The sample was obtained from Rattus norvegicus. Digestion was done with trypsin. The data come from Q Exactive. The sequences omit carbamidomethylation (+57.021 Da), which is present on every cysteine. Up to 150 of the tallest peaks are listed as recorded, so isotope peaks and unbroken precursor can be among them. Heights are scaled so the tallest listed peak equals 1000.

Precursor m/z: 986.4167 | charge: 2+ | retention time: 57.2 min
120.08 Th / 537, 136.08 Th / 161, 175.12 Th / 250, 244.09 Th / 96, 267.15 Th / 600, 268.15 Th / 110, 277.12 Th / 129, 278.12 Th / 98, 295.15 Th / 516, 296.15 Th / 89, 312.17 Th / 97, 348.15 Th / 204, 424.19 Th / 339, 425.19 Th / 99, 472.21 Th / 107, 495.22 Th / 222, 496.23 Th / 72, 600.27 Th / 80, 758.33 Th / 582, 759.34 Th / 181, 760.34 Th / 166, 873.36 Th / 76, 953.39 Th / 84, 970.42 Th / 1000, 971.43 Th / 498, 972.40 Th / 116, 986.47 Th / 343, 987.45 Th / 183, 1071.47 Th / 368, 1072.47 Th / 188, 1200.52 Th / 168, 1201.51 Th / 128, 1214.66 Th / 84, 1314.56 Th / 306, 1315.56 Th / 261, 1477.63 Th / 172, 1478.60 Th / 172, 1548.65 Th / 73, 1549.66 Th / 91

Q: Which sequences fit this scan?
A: FFEAYNETPDGTQCHR - 99%

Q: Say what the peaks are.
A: imm F = 120.08, imm Y = 136.08, y1 = 175.12, internal NE = 244.09, a2 = 267.15, a2 iso1 = 268.15, internal YN = 278.12, b2 = 295.15, b2 iso1 = 296.15, y2 = 312.17, b3 = 424.19, y3 = 472.21, b4 = 495.22, b4 iso1 = 496.23, y4 = 600.27, y6 = 758.33, y6 iso1 = 759.34, y6 iso2 = 760.34, y7 = 873.36, y8-NH3 = 953.39, y8 = 970.42, y8 iso1 = 971.43, y9 = 1071.47, y9 iso1 = 1072.47, y10 = 1200.52, y11 = 1314.56, y11 iso1 = 1315.56, y12 = 1477.63, y13 = 1548.65, y13 iso1 = 1549.66

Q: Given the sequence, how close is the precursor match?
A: Using the theoretical m/z of 986.4181, one obtains an error of -1.5 ppm.